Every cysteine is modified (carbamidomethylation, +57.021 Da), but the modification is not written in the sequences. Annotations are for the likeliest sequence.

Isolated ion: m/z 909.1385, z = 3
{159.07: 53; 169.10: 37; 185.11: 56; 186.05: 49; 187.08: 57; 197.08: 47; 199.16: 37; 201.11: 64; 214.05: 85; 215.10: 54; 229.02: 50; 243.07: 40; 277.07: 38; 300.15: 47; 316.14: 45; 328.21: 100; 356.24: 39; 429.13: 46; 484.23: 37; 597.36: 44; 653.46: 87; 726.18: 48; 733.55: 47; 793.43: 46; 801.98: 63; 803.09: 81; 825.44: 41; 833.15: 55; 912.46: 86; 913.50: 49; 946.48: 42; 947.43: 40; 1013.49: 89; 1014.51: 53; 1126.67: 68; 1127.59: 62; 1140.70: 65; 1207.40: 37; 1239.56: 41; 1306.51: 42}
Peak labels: none
Proposed sequence: unidentified

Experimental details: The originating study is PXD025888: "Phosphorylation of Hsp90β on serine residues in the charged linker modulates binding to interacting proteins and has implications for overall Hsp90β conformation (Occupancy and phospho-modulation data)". The biological source of the sample is Homo sapiens. Source instrument: Orbitrap Fusion. Fragment tolerance: 0.5 m/z.